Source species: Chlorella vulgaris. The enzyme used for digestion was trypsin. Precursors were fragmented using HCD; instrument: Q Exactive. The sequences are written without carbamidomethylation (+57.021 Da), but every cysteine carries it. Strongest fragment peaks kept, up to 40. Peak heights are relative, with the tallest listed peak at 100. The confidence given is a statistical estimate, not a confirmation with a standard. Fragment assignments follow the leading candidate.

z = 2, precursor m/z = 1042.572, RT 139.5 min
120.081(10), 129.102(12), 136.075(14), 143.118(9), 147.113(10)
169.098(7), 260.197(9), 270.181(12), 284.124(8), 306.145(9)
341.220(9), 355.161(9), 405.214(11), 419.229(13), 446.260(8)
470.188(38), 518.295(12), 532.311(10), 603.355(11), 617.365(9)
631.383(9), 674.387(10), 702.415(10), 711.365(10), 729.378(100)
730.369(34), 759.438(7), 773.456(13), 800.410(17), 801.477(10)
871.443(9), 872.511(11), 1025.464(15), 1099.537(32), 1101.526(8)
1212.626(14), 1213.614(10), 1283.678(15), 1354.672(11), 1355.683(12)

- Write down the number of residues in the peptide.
  Number of residues: 22.

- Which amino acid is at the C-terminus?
  K (lysine).

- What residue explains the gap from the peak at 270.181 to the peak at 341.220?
  Subtraction gives 71.039, which matches the residue mass of alanine (A) (71.037).

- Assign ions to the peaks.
  - y1, 147.11
- y2, 260.20
- y4, 446.26
- y7, 729.38
- y8, 800.41
- y9, 871.44
- y12, 1099.54
- y13, 1212.63
- y14, 1283.68
- y15, 1354.67
- b3, 270.18
- b4, 341.22
- b6, 617.37
- b8, 801.48
- b9, 872.51
- y1-H2O, 129.10
- y7-H2O, 711.37
- int. AP, 169.10
- int. PGE, 284.12
- int. AAY, 306.15
- int. APGE, 355.16
- int. VAAY, 405.21
- int. AAYL, 419.23
- int. PGEAD, 470.19
- Imm-Y, 136.08
- y15 M+1, 1355.68

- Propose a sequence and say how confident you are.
  1. VVAAYLLAALGGNAAPGEADIK - almost certain, 99%

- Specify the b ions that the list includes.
  b3, b4, b6, b8 and b9.

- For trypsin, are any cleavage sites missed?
  No, none.

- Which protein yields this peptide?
  60S acidic ribosomal protein P2 (D9Q98_003054, A0A9D4TUK1), residues 3 to 24.